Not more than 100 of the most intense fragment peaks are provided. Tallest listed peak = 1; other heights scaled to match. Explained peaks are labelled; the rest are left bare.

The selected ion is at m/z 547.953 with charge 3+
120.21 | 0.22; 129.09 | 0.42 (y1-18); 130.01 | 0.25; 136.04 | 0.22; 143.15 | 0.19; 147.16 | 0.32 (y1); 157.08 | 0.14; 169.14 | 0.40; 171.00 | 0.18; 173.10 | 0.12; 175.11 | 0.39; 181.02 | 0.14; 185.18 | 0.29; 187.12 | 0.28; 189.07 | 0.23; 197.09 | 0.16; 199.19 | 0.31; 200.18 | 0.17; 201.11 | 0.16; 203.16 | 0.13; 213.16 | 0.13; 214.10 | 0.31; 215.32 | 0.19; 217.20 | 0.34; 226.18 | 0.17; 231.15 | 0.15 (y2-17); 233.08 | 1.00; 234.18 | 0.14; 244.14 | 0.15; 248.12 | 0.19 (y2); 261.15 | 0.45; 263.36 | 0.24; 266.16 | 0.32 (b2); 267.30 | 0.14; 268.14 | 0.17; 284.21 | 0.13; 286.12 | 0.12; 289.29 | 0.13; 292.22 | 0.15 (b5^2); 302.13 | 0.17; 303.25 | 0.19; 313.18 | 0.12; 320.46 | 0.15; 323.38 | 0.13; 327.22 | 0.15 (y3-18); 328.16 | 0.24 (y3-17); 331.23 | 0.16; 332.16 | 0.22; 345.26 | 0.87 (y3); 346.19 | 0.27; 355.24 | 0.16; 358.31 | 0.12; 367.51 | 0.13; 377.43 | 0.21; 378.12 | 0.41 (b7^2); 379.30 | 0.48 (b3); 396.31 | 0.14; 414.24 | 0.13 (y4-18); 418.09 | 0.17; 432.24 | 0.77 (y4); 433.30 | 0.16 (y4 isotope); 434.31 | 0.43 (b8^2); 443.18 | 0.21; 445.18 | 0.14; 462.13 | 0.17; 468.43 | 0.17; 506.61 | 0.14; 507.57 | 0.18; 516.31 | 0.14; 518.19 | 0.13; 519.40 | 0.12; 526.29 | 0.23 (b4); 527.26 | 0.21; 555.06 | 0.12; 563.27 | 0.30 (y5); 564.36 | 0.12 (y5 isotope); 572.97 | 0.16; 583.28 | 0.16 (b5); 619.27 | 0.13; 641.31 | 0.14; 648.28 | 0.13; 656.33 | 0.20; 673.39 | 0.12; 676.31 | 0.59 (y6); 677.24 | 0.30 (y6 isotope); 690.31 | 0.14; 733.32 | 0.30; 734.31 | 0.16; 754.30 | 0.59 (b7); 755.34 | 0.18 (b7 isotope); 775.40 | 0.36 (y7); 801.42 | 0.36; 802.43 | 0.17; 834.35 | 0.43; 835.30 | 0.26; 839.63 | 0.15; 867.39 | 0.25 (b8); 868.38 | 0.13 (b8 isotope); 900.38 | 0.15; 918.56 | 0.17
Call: HQLM(+15.99)GGNLVIMSPTK
Conf.: 99%
Formula: C70H120N20O21S2 | Intensity explained: 36% | Cleavages seen: 12 of 14 | Protein: Contactin-2 (Cntn2, Q61330) | Position in protein: 90-104 | Neutral mass: 1640.837 Da | Order taken from the database: H1-Q2, G6-N7

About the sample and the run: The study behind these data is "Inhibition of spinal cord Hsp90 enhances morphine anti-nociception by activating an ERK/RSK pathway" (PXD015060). Species of origin: Mus musculus. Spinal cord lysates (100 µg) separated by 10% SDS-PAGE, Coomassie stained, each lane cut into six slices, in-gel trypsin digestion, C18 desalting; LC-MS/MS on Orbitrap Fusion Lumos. Sample details: material: spinal cord lysate; extract: SDS-PAGE gel slice, in-gel trypsin digest. Run on Orbitrap Fusion Lumos. Fragment masses are of low resolution, good to about 0.5 m/z.